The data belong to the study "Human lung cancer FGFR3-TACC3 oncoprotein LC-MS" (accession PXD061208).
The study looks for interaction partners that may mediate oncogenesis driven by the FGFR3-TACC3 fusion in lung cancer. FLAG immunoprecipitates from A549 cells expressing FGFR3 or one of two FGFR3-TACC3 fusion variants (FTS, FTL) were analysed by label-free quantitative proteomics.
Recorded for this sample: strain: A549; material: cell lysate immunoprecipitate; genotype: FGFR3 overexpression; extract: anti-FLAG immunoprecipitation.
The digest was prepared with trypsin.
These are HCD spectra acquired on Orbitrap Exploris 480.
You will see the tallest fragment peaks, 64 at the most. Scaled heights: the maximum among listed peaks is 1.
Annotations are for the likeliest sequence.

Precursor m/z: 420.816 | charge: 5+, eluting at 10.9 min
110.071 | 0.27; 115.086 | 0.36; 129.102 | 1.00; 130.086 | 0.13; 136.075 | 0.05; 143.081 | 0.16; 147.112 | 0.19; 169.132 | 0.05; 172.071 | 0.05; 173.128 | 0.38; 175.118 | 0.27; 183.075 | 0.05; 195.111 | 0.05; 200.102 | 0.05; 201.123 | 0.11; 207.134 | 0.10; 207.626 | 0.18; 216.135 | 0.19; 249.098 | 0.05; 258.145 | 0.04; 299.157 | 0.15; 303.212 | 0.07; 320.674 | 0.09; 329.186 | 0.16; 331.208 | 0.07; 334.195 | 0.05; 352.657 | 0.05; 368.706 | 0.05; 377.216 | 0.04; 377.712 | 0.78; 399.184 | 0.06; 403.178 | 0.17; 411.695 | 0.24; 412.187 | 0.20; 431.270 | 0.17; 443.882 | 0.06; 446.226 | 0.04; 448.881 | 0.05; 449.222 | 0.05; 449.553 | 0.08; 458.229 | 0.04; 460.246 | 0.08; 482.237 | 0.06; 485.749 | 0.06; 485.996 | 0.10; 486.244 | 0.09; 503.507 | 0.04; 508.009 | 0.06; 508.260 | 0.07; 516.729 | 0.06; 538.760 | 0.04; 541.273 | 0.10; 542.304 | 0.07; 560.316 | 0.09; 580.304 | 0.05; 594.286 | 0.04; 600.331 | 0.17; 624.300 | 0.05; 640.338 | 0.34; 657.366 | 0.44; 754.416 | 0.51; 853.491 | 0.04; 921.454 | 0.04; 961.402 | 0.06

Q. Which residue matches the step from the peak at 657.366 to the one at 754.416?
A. For a gap of 97.050, the match is proline (P), with residue mass 97.053.

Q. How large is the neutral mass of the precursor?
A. The expression (m/z − 1.00728) × 5 evaluates to 2099.044 Da.

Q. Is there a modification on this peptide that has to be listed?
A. No reportable modification.

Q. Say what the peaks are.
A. y1+ at 175.118, y2+ at 303.212, y3+ at 431.270, y4+ at 560.316, y5+ at 657.366, y5++ at 329.186, y6+ at 754.416, y6++ at 377.712, y7+ at 853.491, b2+ at 143.081, b9++ at 516.729, b11++ at 624.300, b12+++ at 449.553, y3-NH3++ at 207.626, y4-H2O+ at 542.304, y5-NH3+ at 640.338, y5-NH3++ at 320.674, y6-H2O++ at 368.706, a2+ at 115.086, internal PP at 195.111, internal AQ at 200.102, internal SK at 216.135, internal PPEQK at 580.304, immonium H at 110.071

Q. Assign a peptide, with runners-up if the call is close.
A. AAQHHTEEQSKVPPEQKR, probability 0.99